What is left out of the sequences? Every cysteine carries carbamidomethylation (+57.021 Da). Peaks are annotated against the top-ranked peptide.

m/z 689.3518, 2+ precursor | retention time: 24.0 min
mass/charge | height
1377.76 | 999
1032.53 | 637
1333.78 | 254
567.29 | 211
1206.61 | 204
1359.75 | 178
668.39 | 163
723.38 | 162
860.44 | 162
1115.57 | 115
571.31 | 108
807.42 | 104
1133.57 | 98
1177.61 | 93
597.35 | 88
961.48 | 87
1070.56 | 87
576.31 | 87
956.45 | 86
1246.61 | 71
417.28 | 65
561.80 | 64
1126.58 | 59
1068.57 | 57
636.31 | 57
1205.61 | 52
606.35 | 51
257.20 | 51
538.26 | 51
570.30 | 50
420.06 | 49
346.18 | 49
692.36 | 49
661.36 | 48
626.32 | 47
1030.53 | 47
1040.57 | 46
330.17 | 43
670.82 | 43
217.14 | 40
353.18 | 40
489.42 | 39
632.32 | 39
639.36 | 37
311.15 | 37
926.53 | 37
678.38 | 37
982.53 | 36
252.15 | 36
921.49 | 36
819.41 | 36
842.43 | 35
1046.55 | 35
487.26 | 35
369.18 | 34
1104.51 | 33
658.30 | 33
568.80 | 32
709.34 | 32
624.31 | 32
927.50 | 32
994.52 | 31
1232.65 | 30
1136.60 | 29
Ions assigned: {"a2+": 217.14, "b3+": 346.18, "y10++": 567.29, "y5+": 570.30, "b6+": 709.34, "int(PEHVFI)": 723.38, "y9+": 1032.53, "b9+": 1068.57, "y10-H2O+": 1115.57, "y10+": 1133.57, "a10+": 1177.61, "b10+": 1205.61}
Matches:
  MLTPEHVFIHPG - 0.98
Modifications: none | Theoretical neutral mass: 1376.6911 Da | Intensity explained: 27% | Backbone bonds with an ion: 6 of 11 | Species: Homo sapiens | Measured neutral mass: 1376.689 Da | Cleavage: one end was not made by the enzyme | Order taken from the database: M1-L2, P4-H6, F8-I9, P11-G12

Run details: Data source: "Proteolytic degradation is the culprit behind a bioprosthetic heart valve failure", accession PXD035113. Taxon: Homo sapiens. The proteins had been digested by trypsin. The data come from maXis.